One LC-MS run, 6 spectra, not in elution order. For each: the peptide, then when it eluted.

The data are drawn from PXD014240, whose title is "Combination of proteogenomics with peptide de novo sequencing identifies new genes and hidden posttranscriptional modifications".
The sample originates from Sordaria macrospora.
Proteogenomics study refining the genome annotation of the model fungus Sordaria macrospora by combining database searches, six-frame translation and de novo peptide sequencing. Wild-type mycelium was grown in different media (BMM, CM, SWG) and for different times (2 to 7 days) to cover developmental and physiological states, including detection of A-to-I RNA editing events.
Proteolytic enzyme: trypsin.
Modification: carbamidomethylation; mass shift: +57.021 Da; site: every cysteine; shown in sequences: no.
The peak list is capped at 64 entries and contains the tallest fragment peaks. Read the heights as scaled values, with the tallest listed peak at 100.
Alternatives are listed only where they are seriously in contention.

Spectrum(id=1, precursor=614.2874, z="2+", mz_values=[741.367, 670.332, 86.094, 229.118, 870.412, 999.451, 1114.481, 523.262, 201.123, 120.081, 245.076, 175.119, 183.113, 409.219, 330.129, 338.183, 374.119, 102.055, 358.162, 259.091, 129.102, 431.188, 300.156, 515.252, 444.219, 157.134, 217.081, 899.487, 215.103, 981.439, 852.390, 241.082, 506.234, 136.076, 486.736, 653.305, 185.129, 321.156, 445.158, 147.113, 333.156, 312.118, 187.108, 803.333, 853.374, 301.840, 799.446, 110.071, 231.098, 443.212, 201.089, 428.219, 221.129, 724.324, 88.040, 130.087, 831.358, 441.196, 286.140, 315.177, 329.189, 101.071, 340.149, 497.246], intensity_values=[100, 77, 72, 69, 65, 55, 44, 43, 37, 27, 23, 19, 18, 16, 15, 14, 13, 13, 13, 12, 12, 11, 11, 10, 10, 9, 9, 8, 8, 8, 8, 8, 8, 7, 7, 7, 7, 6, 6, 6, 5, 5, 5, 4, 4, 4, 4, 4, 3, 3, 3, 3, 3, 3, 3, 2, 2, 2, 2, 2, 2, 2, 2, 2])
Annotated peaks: 175.119 [y1] | 338.183 [y2] | 409.219 [y3] | 523.262 [y4] | 670.332 [y5] | 741.367 [y6] | 870.412 [y7] | 999.451 [y8] | 1114.481 [y9] | 229.118 [b2] | 358.162 [b3] | 321.156 [y2-NH3] | 506.234 [y4-NH3] | 653.305 [y5-NH3] | 981.439 [y8-H2O] | 340.149 [b3-H2O] | 201.123 [a2] | 201.089 [internal EA] | 217.081 [internal DE-CO] | 231.098 [internal EE-CO] | 241.082 [internal EE-H2O] | 245.076 [internal DE] | 259.091 [internal EE] | 312.118 [internal EEA-H2O] | 330.129 [internal EEA] | 333.156 [internal AFN] | 374.119 [internal DEE] | 445.158 [internal DEEA] | 88.040 [imm D] | 102.055 [imm E] | 120.081 [imm F] | 136.076 [imm Y]
Hits:
  LDEEAFNAYR, 99%
RT (min): 39.6

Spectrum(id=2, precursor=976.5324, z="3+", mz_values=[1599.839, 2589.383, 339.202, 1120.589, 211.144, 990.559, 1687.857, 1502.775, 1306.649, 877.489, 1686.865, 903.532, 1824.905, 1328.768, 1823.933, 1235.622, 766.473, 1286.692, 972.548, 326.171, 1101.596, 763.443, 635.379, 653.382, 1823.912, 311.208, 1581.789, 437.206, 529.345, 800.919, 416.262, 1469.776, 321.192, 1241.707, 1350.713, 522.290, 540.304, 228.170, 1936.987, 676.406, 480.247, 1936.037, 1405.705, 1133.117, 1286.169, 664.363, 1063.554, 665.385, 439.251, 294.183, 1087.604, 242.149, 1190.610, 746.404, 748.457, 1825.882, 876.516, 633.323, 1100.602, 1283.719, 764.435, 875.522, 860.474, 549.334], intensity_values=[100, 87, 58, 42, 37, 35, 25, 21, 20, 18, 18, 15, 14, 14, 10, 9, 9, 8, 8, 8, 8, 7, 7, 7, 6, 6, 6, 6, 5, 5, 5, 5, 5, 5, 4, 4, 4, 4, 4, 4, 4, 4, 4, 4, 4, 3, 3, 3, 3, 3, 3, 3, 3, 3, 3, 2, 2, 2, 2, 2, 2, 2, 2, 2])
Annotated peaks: 416.262 [y4] | 529.345 [y5] | 676.406 [y6] | 763.443 [y7] | 877.489 [y8] | 439.251 [y8++] | 1063.554 [y9] | 1120.589 [y10] | 1235.622 [y11] | 1306.649 [y12] | 1405.705 [y13] | 1502.775 [y14] | 1599.839 [y15] | 1686.865 [y16] | 1823.912 [y17] | 1936.987 [y18] | 2589.383 [y24] | 211.144 [b2] | 339.202 [b3] | 549.334 [b5] | 664.363 [b6] | 1241.707 [b11] | 1328.768 [b12] | 1581.789 [y15-H2O] | 1286.169 [y24-H2O++] | 1286.692 [y24-NH3++] | 1350.713 [y25-NH3++] | 321.192 [b3-H2O] | 860.474 [b8-H2O] | 311.208 [a3] | 242.149 [internal LQ] | 294.183 [internal PPV] | 326.171 [internal PLD] | 480.247 [internal PPVAD] | 540.304 [internal PLDLT] | 653.382 [internal PLDLTL] | 1687.857 [y16 isotope]
Hits:
  PLQPLDLTLLHSPPVADGWNSFLGAIR, 99%
RT (min): 107.3

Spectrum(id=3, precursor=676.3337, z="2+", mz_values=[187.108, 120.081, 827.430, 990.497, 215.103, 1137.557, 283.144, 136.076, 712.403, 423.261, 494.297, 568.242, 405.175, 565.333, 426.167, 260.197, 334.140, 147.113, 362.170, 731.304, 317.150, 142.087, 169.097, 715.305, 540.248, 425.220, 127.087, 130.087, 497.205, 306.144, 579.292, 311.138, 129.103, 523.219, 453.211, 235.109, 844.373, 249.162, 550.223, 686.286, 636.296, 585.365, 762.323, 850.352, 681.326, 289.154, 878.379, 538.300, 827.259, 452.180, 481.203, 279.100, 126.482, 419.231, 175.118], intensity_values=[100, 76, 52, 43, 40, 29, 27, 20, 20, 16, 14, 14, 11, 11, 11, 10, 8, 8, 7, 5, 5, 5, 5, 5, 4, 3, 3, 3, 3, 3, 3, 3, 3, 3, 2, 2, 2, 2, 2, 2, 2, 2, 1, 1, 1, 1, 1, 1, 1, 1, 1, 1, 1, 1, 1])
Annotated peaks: 147.113 [y1] | 260.197 [y2] | 423.261 [y3] | 494.297 [y4] | 565.333 [y5] | 712.403 [y6] | 827.430 [y7] | 990.497 [y8] | 1137.557 [y9] | 215.103 [b2] | 362.170 [b3] | 129.103 [y1-H2O] | 130.087 [y1-NH3] | 187.108 [a2] | 235.109 [internal AY] | 279.100 [internal YD] | 283.144 [internal FY-CO] | 306.144 [internal AAY] | 311.138 [internal FY] | 334.140 [internal DFA] | 405.175 [internal DFAA] | 419.231 [internal AAYL] | 426.167 [internal FYD] | 453.211 [internal FAAY] | 497.205 [internal YDFA] | 120.081 [imm F] | 136.076 [imm Y]
Hits:
  DVFYDFAAYLK, 99%
RT (min): 93.2

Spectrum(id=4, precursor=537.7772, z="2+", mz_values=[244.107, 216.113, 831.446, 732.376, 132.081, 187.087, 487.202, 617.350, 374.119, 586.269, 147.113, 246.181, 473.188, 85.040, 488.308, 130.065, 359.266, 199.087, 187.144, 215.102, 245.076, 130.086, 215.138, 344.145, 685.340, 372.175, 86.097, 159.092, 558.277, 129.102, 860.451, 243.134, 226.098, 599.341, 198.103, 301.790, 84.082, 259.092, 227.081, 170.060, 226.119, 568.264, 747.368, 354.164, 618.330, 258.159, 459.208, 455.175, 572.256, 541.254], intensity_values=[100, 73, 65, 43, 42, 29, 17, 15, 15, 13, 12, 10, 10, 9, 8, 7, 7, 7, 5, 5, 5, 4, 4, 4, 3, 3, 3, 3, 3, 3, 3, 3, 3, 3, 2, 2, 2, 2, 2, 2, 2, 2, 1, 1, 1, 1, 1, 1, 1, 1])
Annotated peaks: 147.113 [y1] | 246.181 [y2] | 359.266 [y3] | 488.308 [y4] | 617.350 [y5] | 732.376 [y6] | 831.446 [y7] | 244.107 [b2] | 129.102 [y1-H2O] | 130.086 [y1-NH3] | 599.341 [y5-H2O] | 226.098 [b2-H2O] | 216.113 [a2] | 215.102 [internal VD] | 215.138 [internal EL-CO] | 243.134 [internal EL] | 245.076 [internal DE] | 259.092 [internal EE] | 344.145 [internal VDE] | 354.164 [internal EEL-H2O] | 372.175 [internal EEL] | 374.119 [internal DEE] | 473.188 [internal VDEE] | 487.202 [internal DEEL] | 84.082 [imm K-NH3] | 86.097 [imm L/I] | 159.092 [imm W]
Hits:
  GWVDEELVK, 99%
RT (min): 48.1

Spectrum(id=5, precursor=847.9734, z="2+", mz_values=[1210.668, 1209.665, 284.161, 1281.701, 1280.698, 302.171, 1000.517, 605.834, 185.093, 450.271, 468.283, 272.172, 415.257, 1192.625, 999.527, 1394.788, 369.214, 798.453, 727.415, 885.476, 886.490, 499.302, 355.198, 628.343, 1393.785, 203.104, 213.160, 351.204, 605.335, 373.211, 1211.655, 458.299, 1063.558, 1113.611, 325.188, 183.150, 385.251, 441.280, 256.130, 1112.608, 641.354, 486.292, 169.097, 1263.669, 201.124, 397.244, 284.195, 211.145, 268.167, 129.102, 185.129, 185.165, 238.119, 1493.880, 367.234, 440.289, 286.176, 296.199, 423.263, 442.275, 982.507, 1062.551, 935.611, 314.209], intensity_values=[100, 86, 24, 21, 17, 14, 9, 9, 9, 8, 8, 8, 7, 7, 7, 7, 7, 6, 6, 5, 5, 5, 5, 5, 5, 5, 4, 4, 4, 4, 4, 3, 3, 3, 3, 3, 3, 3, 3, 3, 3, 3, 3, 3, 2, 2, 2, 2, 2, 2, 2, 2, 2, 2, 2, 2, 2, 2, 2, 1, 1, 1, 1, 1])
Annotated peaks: 272.172 [y2] | 385.251 [y3] | 499.302 [y4] | 628.343 [y5] | 727.415 [y6] | 798.453 [y7] | 885.476 [y8] | 999.527 [y9] | 1112.608 [y10] | 1209.665 [y11] | 605.335 [y11++] | 1280.698 [y12] | 1393.785 [y13] | 203.104 [b2] | 302.171 [b3] | 415.257 [b4] | 486.292 [b5] | 982.507 [y9-NH3] | 1192.625 [y11-NH3] | 1263.669 [y12-NH3] | 185.093 [b2-H2O] | 284.161 [b3-H2O] | 397.244 [b4-H2O] | 468.283 [b5-H2O] | 458.299 [a5] | 169.097 [internal AP] | 183.150 [internal PL-CO] | 185.129 [internal LA] | 185.165 [internal VL-CO] | 201.124 [internal TV] | 211.145 [internal PL] | 213.160 [internal VL] | 284.195 [internal VLA] | 296.199 [internal TVL-H2O] | 314.209 [internal TVL] | 325.188 [internal PLN] | 1113.611 [y10 isotope] | 1210.668 [y11 isotope] | 1281.701 [y12 isotope] | 1394.788 [y13 isotope]
Hits:
  TTVLAPLNSAVENLPR, 99%
RT (min): 68.5

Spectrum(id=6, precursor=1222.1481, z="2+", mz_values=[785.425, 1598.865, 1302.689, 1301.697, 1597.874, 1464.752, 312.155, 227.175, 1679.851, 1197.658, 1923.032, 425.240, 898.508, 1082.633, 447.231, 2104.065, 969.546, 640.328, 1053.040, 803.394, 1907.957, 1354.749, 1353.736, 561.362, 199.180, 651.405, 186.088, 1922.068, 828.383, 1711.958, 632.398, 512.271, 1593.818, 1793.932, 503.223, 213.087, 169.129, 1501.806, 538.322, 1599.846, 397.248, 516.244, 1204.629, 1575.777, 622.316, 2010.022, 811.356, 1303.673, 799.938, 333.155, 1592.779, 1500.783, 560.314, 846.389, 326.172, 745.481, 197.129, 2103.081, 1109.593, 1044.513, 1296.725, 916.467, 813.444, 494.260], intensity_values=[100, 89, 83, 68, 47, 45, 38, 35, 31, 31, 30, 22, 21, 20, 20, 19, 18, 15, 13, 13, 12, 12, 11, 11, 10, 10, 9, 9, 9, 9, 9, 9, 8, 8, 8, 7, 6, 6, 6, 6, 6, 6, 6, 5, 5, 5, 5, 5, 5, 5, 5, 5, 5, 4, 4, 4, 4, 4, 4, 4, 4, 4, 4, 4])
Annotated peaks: 447.231 [y5] | 560.314 [y6] | 785.425 [y8] | 898.508 [y9] | 969.546 [y10] | 1082.633 [y11] | 1197.658 [y12] | 1296.725 [y13] | 1353.736 [y14] | 1597.874 [y16] | 1923.032 [y19] | 186.088 [b2] | 333.155 [b3] | 503.223 [b5-H2O] | 828.383 [b8-H2O] | 326.172 [internal PDL] | 516.244 [internal PFGVD] | 1354.749 [y14 isotope] | 1598.865 [y16 isotope]
Hits:
  ANFTSPDLPFGVDLALPQIGGSAR, 90%
RT (min): 101.0